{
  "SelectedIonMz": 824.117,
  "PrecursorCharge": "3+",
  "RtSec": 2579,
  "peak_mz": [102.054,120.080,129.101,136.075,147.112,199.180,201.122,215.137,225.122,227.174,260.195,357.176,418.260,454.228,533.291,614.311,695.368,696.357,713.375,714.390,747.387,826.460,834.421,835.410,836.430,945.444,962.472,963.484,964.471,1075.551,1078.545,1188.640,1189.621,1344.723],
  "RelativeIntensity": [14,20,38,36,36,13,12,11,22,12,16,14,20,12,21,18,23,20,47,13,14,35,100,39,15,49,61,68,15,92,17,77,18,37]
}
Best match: QLDSVAVIVNSGVILQSDVDSALK (confidence 99%)
Modifications: none; Formula: C107H184N28O38; Theoretical neutral mass: 2469.3326 Da; Explained intensity: 74%; Bonds covered: 14 of 23; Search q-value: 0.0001; Taxon: Vibrio cholerae; Observed mass: 2469.329 Da; Residues the ladder does not order: Q1-D3, S4-A6, V9-S11, G12-V13, D18-V19, S21-A22
Ions assigned: 129.101 y1-H2O, 147.112 y1, 199.180 int. IL-CO, 201.122 y4-NH3^2, 225.122 b2-NH3, 227.174 int. IL, 260.195 y2, 357.176 b3, 418.260 y4, 533.291 y5, 614.311 b6, 695.368 b7-H2O, 696.357 b7-NH3, 713.375 b7, 747.387 y7, 826.460 b8, 834.421 y8, 945.444 y9-NH3, 962.472 y9, 1075.551 y10, 1188.640 y11, 1344.723 y13

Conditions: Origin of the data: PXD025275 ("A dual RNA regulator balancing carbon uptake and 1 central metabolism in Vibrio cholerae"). This sample is of Vibrio cholerae O1 biovar El Tor str. N16961 origin. The sample: material: cell lysate immunoprecipitate; genotype: wild type with SPA-tagged vcdP over-expression plasmid; treatment: anti-FLAG pull-down; medium: LB; time: mid-log phase. Enzyme: trypsin. Instrument: Q Exactive Plus, HCD.